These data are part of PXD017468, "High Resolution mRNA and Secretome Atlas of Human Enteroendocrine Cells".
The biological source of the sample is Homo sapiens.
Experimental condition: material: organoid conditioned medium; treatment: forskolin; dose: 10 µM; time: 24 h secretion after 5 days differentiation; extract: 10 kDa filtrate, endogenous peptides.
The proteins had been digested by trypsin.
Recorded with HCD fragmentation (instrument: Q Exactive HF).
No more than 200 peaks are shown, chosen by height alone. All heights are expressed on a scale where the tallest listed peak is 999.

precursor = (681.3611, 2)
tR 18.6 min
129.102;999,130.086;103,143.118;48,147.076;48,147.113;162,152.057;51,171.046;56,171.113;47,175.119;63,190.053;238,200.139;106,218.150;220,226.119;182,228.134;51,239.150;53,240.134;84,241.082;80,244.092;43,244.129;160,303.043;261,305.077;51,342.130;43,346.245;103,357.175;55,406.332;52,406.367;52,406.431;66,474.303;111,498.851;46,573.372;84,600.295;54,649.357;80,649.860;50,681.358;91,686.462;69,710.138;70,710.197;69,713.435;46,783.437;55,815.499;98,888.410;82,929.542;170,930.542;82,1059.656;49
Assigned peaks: 129.10 = y1-H2O | 130.09 = y1-NH3 | 147.11 = y1 | 190.05 = b1 | 200.14 = y2-H2O | 218.15 = y2 | 241.08 = b2-CH4SO | 305.08 = b2 | 346.25 = y3 | 357.18 = internal NEL | 474.30 = y4 | 573.37 = y5 | 649.36 = precursor-CH4SO++ | 649.86 = precursor-CH4SO++ isotope | 681.36 = precursor++ | 686.46 = y6 | 815.50 = y7 | 888.41 = b7 | 929.54 = y8 | 930.54 = y8 isotope
Proposed peptide: [+42.0106]-M[+15.9949]DKNELVQKAK
Estimated probability: 99%
Modified residues: acetylation on the N-terminus and oxidation on M1
Elemental formula: C57H100N16O20S
Calculated monoisotopic mass: 1360.7021 Da
Precursor error: +4.1 ppm
Bond coverage: 10 of 10
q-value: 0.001
Source protein: 14-3-3 protein zeta/delta (YWHAZ, P63104)
Position in protein: 1-11
Measured neutral mass: 1360.708 Da
Residues the ladder does not order: none